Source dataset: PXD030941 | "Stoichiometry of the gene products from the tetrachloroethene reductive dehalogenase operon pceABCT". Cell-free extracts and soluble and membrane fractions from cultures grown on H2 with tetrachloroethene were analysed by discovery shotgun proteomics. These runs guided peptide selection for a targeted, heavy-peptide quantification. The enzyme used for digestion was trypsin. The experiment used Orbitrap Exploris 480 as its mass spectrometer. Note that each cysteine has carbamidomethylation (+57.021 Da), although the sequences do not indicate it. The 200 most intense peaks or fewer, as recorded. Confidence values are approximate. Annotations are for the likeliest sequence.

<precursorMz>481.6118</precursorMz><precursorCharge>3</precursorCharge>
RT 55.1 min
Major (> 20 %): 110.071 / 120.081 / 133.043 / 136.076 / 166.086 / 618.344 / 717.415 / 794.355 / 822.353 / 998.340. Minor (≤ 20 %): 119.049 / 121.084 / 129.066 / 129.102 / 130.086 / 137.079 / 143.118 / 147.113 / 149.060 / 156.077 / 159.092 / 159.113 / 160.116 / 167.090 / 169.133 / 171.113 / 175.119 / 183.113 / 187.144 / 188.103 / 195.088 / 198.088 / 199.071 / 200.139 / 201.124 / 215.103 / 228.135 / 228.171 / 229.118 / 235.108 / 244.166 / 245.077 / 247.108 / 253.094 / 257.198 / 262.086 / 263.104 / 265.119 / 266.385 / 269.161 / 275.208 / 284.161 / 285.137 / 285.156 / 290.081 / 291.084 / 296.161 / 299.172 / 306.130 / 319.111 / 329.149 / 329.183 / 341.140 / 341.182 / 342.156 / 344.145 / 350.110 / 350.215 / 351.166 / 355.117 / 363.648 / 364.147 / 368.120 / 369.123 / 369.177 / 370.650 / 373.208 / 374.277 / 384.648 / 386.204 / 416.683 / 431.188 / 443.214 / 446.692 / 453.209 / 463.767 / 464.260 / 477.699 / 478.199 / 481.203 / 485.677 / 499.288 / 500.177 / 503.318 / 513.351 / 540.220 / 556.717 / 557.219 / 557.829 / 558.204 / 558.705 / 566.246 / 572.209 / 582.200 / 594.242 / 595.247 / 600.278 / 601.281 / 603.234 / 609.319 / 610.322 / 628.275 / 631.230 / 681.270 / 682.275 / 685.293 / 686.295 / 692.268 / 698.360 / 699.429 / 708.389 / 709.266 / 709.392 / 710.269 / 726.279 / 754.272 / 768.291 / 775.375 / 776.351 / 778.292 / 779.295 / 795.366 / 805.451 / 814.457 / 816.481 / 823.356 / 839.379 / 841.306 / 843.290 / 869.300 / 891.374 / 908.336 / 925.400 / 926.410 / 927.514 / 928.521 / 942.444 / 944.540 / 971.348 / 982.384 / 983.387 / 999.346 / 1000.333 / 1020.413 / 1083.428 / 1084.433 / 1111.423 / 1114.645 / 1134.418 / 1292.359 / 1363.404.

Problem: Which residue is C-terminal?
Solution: K, lysine.

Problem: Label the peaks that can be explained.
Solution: 147.113 y1 +K | 275.208 y2 +K | 374.277 y3 +V | 503.318 y4 +E | 618.344 y5 +D | 717.415 y6 +V | 816.481 y7 +V | 944.540 y8 +Q | 1114.645 y10 +GI | 557.829 y10 2+ | 329.183 b3 +TNL | 386.204 b4 +G | 499.288 b5 +I | 129.102 y1-H2O | 130.086 y1-NH3 | 257.198 y2-H2O | 927.514 y8-NH3 | 463.767 y8-H2O 2+ | 464.260 y8-NH3 2+ | 198.088 b2-H2O | 199.071 b2-NH3 | 369.177 b4-NH3 | 188.103 a2 | 928.521 y8-NH3 M+1

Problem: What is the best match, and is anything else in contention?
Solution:
1) TNLGIQVVDEVKK: 99%

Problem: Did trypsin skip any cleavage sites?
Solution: The chain stayed uncut after K12, which makes 1.

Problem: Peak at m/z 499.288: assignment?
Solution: The peak at m/z 499.288 is b5: the first 5 residues (TNLGI), charge 1+.

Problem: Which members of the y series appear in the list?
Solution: y1, y2, y3, y4, y5, y6, y7, y8 and y10.

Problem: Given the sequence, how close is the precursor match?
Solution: Error in ppm: -0.3 (calculated m/z 481.6120).